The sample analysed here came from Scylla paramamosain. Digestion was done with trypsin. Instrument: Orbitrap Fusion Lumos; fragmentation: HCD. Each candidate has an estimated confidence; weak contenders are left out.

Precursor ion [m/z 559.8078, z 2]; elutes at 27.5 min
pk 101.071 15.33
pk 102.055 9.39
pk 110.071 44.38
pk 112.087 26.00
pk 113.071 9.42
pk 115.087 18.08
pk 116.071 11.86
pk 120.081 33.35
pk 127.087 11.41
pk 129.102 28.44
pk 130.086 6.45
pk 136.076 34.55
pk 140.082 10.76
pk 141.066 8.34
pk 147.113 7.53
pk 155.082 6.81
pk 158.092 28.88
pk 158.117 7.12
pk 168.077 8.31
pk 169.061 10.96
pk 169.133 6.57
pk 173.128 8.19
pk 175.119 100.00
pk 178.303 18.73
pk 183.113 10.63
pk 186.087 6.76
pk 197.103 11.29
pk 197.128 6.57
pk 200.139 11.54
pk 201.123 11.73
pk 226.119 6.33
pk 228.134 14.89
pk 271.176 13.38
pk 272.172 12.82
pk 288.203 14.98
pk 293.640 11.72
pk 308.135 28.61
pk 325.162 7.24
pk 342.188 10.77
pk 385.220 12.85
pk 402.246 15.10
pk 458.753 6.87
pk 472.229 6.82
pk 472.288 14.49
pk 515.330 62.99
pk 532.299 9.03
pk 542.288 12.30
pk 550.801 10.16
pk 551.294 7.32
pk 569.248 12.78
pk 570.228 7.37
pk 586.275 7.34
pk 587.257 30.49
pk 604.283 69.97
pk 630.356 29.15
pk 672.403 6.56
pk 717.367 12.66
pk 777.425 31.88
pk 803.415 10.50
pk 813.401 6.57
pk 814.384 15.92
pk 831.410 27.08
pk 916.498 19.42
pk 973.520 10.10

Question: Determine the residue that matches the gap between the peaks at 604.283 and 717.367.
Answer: Spacing 113.084 -> leucine or isoleucine (L/I), residue mass 113.084.

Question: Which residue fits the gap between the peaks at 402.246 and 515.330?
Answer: Difference 113.084, in line with leucine or isoleucine (L/I) (residue mass 113.084).

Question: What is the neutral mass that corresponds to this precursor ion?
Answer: The calculation (m/z − 1.00728) × 2 returns 1117.601 Da.

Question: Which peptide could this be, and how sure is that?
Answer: QGRFDINLR
Confidence: 0.99
Other candidates: -

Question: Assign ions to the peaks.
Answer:
mz,ion
101.071,a1
112.087,R-NH3 immonium
120.081,F immonium
158.092,a2
168.077,b2-H2O
169.061,b2-NH3
175.119,y1
186.087,b2
200.139,internal-IN-CO
228.134,internal-IN
271.176,y2-NH3
288.203,y2
293.640,b5-H2O^2
325.162,b3-NH3
342.188,b3
385.220,y3-NH3
402.246,y3
458.753,y7-NH3^2
472.229,b4-NH3
515.330,y4
550.801,precursor-H2O^2
551.294,precursor-NH3^2
586.275,b5-H2O
587.257,b5-NH3
604.283,b5
630.356,y5
717.367,b6
777.425,y6
803.415,a7
813.401,b7-H2O
814.384,b7-NH3
831.410,b7
916.498,y7-NH3
973.520,y8-NH3

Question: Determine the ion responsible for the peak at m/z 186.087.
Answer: m/z 186.087: b2, the first 2 residues (QG), charge 1+.